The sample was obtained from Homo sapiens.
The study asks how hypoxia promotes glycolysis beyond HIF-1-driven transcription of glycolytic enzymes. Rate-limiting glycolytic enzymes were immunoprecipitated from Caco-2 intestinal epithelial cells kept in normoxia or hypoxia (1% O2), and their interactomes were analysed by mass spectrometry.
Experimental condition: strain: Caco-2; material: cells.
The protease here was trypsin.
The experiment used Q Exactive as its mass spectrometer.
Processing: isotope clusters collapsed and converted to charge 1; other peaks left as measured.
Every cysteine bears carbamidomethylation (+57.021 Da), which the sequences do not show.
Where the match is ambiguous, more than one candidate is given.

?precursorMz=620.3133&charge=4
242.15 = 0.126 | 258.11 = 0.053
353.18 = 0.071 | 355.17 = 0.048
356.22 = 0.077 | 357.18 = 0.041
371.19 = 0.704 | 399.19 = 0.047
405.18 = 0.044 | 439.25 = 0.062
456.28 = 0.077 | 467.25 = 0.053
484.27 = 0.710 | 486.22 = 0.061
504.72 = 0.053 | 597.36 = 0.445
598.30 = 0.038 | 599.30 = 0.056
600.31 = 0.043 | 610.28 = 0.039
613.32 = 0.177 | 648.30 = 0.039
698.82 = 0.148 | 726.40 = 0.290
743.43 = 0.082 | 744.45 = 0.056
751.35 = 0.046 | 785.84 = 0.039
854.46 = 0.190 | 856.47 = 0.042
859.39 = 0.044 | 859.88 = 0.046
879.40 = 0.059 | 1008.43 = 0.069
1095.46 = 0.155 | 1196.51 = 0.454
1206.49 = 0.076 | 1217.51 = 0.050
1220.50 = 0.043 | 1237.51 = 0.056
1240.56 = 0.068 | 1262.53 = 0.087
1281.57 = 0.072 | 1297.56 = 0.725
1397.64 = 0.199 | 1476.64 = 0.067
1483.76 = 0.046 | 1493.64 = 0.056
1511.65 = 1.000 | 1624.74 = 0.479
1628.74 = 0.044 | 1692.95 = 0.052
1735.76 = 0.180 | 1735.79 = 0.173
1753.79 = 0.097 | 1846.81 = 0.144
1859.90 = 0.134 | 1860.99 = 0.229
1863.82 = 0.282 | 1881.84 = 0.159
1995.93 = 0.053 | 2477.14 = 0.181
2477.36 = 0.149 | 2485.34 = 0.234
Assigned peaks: 1881.84 y16, 242.15 b2 +IQ, 371.19 b3 +E, 484.27 b4 +I, 597.36 b5 +I, 726.40 b6 +E, 879.40 b7 +D[Cation:K], 1735.79 y15-NH3, 1863.82 y16-H2O, 353.18 b3-H2O, 467.25 b4-NH3, 456.28 a4, 356.22 int EII
Peptide matches:
1) IQEIIEDLEAQVTLECAIPQK, carrying a potassium ion in place of a proton (+37.956 Da) at an undetermined site (low, 40%)
Precursor neutral mass: 2477.224 Da